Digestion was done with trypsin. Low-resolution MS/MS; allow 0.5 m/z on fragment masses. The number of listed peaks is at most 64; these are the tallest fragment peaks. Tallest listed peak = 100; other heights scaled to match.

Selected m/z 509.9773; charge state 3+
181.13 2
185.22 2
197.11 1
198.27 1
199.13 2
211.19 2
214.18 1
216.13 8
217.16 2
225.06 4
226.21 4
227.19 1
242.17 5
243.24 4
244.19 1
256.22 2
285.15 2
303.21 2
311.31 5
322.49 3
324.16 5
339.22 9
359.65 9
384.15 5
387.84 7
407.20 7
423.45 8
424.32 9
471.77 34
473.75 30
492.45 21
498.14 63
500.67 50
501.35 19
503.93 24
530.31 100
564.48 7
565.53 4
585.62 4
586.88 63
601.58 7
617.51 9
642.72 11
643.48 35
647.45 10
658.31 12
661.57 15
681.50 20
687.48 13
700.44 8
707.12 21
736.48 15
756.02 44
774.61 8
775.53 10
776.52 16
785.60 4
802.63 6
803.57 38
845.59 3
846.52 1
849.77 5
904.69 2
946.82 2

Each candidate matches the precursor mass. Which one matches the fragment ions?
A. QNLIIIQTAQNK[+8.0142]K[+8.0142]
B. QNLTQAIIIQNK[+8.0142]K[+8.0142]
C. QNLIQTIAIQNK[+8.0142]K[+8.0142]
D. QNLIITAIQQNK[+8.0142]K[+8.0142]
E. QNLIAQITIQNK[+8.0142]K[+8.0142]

D fits best. Tally of matched b and y ions: 8 for A, 7 for B, 8 for C, 13 for D and 7 for E.

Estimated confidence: 0.99
Peak labels: 661.57: y5+, 774.61: y6+, 387.84: y6++, 845.59: y7+, 473.75: y8++, 530.31: y9++, 586.88: y10++, 643.48: y11++, 700.44: y12++, 498.14: b9++, 687.48: b12++, 225.06: b2-H2O+, 339.22: b3-NH3+, 564.48: b5-H2O+, 736.48: b7-H2O+, 503.93: precursor-H2O+++, 846.52: y7+ M+1